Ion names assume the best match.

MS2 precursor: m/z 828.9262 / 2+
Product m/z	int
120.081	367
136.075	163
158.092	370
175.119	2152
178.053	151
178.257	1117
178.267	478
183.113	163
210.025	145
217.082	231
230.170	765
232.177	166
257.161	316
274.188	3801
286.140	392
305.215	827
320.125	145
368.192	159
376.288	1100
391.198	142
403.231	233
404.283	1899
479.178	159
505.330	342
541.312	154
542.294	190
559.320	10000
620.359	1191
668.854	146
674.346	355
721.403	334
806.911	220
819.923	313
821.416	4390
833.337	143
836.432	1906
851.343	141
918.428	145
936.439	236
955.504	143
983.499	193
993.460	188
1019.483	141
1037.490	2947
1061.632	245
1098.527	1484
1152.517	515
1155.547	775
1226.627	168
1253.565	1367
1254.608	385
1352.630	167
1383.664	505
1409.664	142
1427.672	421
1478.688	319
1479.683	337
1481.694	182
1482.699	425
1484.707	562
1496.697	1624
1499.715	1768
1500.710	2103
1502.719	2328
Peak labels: 120.081 is imm. F; 158.092 is y1-NH3+; 175.119 is y1+; 217.082 is internal-TD; 257.161 is y2-NH3+; 274.188 is y2+; 286.140 is internal-GVE; 305.215 is whole tag; 320.125 is internal-FDG; 376.288 is a1+; 403.231 is y3+; 404.283 is b1+; 479.178 is internal-DTDF; 505.330 is b2+; 541.312 is y5-H2O+; 542.294 is y5-NH3+; 559.320 is y5+; 620.359 is b3+; 674.346 is y6+; 721.403 is b4+; 819.923 is precursor-H2O++; 821.416 is y7+; 836.432 is b5+; 918.428 is y8-H2O+; 936.439 is y8+; 955.504 is a6+; 983.499 is b6+; 1019.483 is y9-H2O+; 1037.490 is y9+; 1098.527 is b7+; 1152.517 is y10+; 1155.547 is b8+; 1226.627 is a9+; 1253.565 is y11+; 1254.608 is b9+; 1383.664 is b10+
Peptide candidates:
#1 [+304.2071]-VTDTDFDGVEVR 0.99
Modifications: a TMTpro tag on the N-terminus | Calculated monoisotopic mass: 1655.8327 Da | Backbone bonds with an ion: 11 of 11 | Species: Mus musculus | Order not shown by the fragments: none

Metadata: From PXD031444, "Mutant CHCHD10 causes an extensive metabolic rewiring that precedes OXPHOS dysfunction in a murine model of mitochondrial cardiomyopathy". The origin of the sample is Mus musculus. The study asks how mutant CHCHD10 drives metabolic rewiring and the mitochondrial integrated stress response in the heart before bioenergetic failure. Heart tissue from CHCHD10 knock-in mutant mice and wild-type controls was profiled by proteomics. Experimental condition: material: heart. The sample was digested using trypsin. Spectra from Orbitrap Fusion Lumos, fragmentation method HCD.